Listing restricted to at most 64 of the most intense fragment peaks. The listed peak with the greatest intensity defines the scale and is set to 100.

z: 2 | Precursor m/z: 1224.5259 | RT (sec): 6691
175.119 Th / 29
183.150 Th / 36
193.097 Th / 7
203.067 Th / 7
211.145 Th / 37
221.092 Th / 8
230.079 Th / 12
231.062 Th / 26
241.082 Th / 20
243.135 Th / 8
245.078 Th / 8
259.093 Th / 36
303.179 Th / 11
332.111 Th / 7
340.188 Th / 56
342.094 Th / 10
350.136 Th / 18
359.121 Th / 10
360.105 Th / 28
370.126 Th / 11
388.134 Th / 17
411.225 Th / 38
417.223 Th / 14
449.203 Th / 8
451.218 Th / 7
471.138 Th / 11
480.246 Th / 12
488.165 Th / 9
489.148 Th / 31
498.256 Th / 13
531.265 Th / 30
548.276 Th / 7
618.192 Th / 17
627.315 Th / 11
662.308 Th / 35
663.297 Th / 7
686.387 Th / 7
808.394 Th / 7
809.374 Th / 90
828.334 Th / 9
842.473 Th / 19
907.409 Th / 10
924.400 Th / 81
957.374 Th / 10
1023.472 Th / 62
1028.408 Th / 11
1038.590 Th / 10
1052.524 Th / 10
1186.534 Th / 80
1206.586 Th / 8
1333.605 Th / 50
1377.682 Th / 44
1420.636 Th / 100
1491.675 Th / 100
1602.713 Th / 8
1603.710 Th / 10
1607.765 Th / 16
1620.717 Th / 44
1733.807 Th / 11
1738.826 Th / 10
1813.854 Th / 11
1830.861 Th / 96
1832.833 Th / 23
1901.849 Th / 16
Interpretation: N[Deamidated]DEEEPLEASFYVDFMNNQR (90%)
Mods: deamidation on N1
Chemical formula: C105H150N26O40S
Precursor error: +6.1 ppm
Intensity explained: 81%
Bonds covered: 18 of 19
Residues the ladder does not order: N1-D2
Ions assigned: 1491.675 -> y12 | 1420.636 -> y11 | 1830.861 -> y15 | 809.374 -> y6 | 924.400 -> y7 | 1186.534 -> y9 | 1023.472 -> y8 | 340.188 -> internal EPL | 1333.605 -> y10 | 1620.717 -> y13 | 411.225 -> internal PLEA | 211.145 -> internal PL | 259.093 -> internal EE | 183.150 -> internal PL-CO | 662.308 -> y5 | 489.148 -> b4 | 531.265 -> y4 | 175.119 -> y1 | 360.105 -> b3 | 231.062 -> b2 | 241.082 -> internal EE-H2O | 388.134 -> internal EEE | 618.192 -> b5 | 417.223 -> y3 | 498.256 -> internal PLEAS | 1733.807 -> y14 | 471.138 -> b4-H2O | 1028.408 -> b9 | 303.179 -> y2 | 370.126 -> internal EEE-H2O | 957.374 -> b8 | 1603.710 -> y13-H2O iso1 | 342.094 -> b3-H2O | 828.334 -> b7 | 245.078 -> internal DE | 243.135 -> internal LE | 1602.713 -> y13-H2O | 203.067 -> a2 | 332.111 -> a3

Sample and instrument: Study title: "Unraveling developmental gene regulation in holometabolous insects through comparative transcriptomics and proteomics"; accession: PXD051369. Sample organism: Bombyx mori. Enzyme used for proteolysis: trypsin. Which instrument and fragmentation? Orbitrap Exploris 480 and HCD.